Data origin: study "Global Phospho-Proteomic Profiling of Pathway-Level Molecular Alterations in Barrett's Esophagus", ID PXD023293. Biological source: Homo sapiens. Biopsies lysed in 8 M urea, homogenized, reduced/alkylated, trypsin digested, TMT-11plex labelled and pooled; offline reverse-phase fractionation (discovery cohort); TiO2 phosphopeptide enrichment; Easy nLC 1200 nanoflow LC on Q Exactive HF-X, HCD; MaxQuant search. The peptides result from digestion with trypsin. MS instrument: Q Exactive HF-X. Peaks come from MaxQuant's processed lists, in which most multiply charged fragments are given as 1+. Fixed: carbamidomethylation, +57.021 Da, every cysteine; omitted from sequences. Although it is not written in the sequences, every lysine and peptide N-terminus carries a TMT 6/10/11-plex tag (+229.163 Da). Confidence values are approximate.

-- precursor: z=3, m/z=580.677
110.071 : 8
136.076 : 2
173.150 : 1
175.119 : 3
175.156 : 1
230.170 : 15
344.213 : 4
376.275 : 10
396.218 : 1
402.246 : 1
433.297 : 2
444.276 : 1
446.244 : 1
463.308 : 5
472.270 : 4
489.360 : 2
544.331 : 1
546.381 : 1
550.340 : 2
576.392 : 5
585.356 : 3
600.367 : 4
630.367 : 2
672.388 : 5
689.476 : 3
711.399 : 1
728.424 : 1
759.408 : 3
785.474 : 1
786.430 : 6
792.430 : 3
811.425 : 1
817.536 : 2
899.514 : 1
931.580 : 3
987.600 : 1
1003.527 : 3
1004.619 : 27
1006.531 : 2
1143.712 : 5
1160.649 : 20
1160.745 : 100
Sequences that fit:
1) VTNAGNILQHSK - 99%
PTMs: only the fixed ones
Formula: C70[13C]8H132N20[15N]2O22
Calculated monoisotopic mass: 1739.0096 Da
Explained intensity: 21%
From protein: Haloacid dehalogenase-like hydrolase domain-containing 5 (HDHD5, Q9BXW7)
Location: 88-99
Species: Homo sapiens
Precursor neutral mass: 1739.009 Da
Specificity: one end was not made by the enzyme
Stretches of unproven order: V1-N3, A4-G5
Interpreted peaks:
110.071	imm H
230.170	intact tag
376.275	y1
463.308	y2
544.331	b3
600.367	y3
672.388	b5
711.399	y4-NH3
728.424	y4
786.430	b6
899.514	b7